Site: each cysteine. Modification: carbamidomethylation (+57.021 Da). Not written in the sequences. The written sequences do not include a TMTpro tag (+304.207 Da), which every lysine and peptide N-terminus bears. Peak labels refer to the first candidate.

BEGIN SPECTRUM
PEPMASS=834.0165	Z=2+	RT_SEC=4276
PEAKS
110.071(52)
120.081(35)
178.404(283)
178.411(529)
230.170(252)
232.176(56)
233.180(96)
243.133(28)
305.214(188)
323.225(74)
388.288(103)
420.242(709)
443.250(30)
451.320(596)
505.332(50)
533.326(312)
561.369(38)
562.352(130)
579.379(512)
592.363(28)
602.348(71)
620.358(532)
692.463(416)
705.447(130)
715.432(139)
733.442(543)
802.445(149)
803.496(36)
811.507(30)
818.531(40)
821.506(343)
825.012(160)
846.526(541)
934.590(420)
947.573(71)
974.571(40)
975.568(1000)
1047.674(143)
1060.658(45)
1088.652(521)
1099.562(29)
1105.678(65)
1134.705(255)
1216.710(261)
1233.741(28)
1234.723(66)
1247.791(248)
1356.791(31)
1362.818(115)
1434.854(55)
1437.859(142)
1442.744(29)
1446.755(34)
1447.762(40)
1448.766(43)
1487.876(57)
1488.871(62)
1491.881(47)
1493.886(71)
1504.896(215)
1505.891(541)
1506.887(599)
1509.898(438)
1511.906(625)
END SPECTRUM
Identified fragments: y1 451.320; y2 579.379; y3 692.463; y4 821.506; y5 934.590; y6 1047.674; y7 1134.705; y8 1247.791; b1 420.242; b2 533.326; b3 620.358; b4 733.442; b5 846.526; b6 975.568; b7 1088.652; b8 1216.710; y2-H2O 561.369; y2-NH3 562.352; y4-H2O 803.496; b3-H2O 602.348; b4-H2O 715.432; a2 505.332; a3 592.363; a4 705.447; a5 818.531; a6 947.573; a7 1060.658; p-H2O++ 825.012; int(LE) 243.133; int(SILE) 443.250; tag ion 305.214
Assignment: DISILEIQK
Confidence: confident, 99%
Elemental formula: C63[13C]14H133N13[15N]4O22; Theoretical neutral mass: 1666.0162 Da; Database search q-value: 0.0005; From protein: Stress-70 protein, mitochondrial (HSPA9, P38646); Species: Homo sapiens; Residues whose order the peaks leave open: none

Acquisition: Sample from Homo sapiens. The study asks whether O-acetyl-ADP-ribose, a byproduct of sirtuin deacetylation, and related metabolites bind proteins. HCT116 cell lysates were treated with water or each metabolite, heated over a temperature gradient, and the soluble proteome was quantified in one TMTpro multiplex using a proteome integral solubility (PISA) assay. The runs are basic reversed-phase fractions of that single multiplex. Proteins were proteolysed with trypsin. The spectra come from Orbitrap Fusion Lumos, and fragmentation was by HCD.